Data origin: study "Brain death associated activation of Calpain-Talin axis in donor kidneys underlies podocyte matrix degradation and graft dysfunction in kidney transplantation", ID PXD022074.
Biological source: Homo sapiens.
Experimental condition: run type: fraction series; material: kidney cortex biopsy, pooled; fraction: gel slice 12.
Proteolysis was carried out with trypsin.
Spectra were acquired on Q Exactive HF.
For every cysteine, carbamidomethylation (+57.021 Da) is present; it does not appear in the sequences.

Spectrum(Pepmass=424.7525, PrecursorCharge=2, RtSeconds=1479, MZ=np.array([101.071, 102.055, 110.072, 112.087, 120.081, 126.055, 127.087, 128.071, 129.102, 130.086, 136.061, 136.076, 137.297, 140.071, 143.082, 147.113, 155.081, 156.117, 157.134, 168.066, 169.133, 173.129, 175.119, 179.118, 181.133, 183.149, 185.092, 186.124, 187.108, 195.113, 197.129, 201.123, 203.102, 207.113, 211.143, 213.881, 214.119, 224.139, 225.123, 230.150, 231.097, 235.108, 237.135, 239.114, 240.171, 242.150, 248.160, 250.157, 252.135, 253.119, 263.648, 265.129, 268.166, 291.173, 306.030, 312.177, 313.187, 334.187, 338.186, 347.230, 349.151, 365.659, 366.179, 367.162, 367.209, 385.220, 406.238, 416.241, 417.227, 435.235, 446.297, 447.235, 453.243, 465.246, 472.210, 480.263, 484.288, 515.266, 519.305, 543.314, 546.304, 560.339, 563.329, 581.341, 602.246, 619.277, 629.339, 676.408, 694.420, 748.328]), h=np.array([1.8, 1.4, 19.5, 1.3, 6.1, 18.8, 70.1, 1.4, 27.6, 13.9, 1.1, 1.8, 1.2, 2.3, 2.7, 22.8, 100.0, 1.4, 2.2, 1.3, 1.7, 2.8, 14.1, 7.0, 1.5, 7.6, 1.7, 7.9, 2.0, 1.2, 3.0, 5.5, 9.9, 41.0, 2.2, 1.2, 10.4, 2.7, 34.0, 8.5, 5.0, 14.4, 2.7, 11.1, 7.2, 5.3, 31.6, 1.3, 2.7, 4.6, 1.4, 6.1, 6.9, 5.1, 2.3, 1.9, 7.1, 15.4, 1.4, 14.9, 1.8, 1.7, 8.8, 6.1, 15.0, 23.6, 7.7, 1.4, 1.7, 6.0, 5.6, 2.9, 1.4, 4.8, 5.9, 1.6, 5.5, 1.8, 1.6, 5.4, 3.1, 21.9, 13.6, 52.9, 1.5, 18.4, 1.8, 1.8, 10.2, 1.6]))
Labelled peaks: 147.11 y1 +K; 248.16 y2 +T; 385.22 y3 +H; 484.29 y4 +V; 581.34 y5 +P; 291.17 y5++; 694.42 y6 +L; 155.08 b2 +GP; 268.17 b3 +L; 129.10 y1-H2O; 130.09 y1-NH3; 230.15 y2-H2O; 367.21 y3-H2O; 563.33 y5-H2O; 676.41 y6-H2O; 250.16 b3-H2O; 127.09 a2; 240.17 a3; 416.24 prec-NH3++; 169.13 internal PV-CO; 183.15 internal PL-CO; 197.13 internal PV; 211.14 internal PL; 237.14 internal VH; 239.11 internal HT; 334.19 internal PVH; 435.24 internal PVHT; 110.07 imm(H)
ID: GPLPVHTK 99%
Elemental formula: C39H65N11O10
Calculated monoisotopic mass: 847.4916 Da
Mass error: -1.3 ppm
Matched intensity: 57%
Cleavages seen: 6 of 7
Taxon: Homo sapiens
Neutral mass: 847.490 Da
Order taken from the database: G1-P2